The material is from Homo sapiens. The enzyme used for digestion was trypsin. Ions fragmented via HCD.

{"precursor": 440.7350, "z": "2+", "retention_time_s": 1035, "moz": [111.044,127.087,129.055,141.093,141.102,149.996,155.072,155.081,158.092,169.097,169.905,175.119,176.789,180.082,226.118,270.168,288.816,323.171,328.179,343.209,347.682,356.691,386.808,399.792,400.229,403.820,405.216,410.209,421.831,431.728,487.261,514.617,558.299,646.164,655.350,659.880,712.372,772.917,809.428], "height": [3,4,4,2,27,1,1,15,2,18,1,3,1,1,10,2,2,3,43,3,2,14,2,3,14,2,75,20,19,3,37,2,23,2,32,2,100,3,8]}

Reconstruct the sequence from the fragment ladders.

Precursor (2+) at m/z 440.7350: neutral mass 879.455 Da.

From a start of water plus a proton (19.018), the y ions read from the C-terminal end:
y1 175.119: +156.101 = R
y3 343.209: +168.090 = a gap that may be A + P (this step gives no order)
y4 400.229: +57.020 = G
y5 487.261: +87.032 = S
y6 558.299: +71.038 = A
y7 655.350: +97.051 = P
y8 712.372: +57.022 = G
y9 809.428: +97.056 = P
From the final y ion to the full peptide (MH+): 71.03 = A

With a proton (1.007) as the starting point, the b ladder from the N-terminus reads:
b2 169.097: +168.090 = a gap that may be A + P (this step gives no order)
b3 226.118: +57.021 = G
b4 323.171: +97.053 = P

That gives APGPASG<gap 168.090>R; these steps do not settle the rest.

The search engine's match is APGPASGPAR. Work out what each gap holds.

PA accounts for the 168.090 gap (calc. 168.090).
Its calculated mass is 879.456 Da, and the precursor gives 879.455.

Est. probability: 99%
Explained peaks:
175.12  y1+
343.21  y3+
400.23  y4+
487.26  y5+
558.30  y6+
655.35  y7+
328.18  y7++
712.37  y8+
356.69  y8++
809.43  y9+
405.22  y9++
169.10  b2+
226.12  b3+
323.17  b4+
158.09  y1-NH3+
347.68  y8-H2O++
141.10  a2+
431.73  prec-H2O++
127.09  internal PG-CO
155.08  internal PG